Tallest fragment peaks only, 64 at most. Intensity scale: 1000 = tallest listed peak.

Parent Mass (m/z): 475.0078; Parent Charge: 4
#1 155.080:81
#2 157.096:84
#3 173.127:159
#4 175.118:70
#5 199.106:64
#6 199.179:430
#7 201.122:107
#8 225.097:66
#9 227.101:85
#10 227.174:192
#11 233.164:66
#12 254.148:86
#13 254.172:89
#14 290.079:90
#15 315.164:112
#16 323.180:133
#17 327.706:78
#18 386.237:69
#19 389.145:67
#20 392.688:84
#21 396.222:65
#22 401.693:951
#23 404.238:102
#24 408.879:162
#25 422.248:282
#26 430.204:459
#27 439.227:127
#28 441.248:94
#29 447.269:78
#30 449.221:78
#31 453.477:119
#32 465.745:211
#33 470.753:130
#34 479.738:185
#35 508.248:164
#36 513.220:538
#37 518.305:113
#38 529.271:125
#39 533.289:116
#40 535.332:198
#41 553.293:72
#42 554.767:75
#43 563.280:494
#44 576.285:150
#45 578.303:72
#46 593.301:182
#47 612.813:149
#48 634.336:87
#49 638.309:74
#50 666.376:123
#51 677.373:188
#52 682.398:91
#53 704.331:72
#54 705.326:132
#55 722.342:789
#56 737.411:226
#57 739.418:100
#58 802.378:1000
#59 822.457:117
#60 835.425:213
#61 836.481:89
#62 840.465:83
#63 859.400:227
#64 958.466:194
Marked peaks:
m/z 175.118: y1
m/z 439.227: y3
m/z 576.285: y4
m/z 705.326: y5
m/z 802.378: y6
m/z 401.693: y6++
m/z 958.466: y8
m/z 479.738: y8++
m/z 529.271: y9++
m/z 323.180: b2
m/z 422.248: b3
m/z 535.332: b4
m/z 682.398: b5
m/z 739.418: b6
m/z 840.465: b7
m/z 441.248: b12+++
m/z 392.688: y6-H2O++
m/z 404.238: b3-H2O
m/z 518.305: b4-NH3
m/z 822.457: b7-H2O
m/z 470.753: precursor-NH3++++
m/z 254.148: internal-GVP
m/z 315.164: internal-GTVG
Peptide: KH(+57.02)VLFGTVGVPEHTYR, 0.40; (+57.02)-KHVLFGTVGVPEHTYR, 0.20; K(+57.02)HVLFGTVGVPEHTYR, 0.15
Observed mass: 1896.002 Da

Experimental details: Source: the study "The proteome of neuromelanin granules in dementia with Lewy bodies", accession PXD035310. Species sampled: Homo sapiens. Digestion was done with trypsin. MS2 spectra: HCD, acquired on Orbitrap Fusion Lumos.